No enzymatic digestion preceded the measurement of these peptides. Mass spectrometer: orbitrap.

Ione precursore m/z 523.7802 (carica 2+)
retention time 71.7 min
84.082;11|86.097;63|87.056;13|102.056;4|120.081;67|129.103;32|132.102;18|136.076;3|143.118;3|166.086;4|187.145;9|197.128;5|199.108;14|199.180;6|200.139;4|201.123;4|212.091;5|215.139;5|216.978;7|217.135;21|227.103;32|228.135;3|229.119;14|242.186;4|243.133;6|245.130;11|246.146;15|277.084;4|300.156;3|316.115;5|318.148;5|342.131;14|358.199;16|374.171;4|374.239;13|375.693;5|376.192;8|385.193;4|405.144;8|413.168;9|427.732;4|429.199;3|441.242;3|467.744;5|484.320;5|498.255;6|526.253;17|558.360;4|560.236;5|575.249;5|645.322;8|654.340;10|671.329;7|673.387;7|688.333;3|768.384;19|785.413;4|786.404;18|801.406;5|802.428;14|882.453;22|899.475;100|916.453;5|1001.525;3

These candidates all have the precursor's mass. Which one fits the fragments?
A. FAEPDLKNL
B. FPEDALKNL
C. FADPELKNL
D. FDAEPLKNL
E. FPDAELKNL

Candidate B: FPEDALKNL.

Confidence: firm, 99%
Peak identities:
Imm-K-NH3 84.082
Imm-L/I 86.097
Imm-N 87.056
Imm-E 102.056
Imm-F 120.081
y1 132.102
int(PE-CO) 199.108
a2 217.135
int(PE) 227.103
y2-H2O 228.135
y2-NH3 229.119
int(LK) 242.186
b2 245.130
y2 246.146
int(DAL) 300.156
int(EDA) 316.115
int(PED) 342.131
b3 374.171
y3 374.239
int(PEDA) 413.168
int(EDAL) 429.199
y8-H2O++ 441.242
int(PEDAL) 526.253
y5 558.360
b5 560.236
int(PEDALK) 654.340
y6 673.387
y7-NH3 785.413
b7 801.406
y7 802.428
y8-NH3 882.453
y8 899.475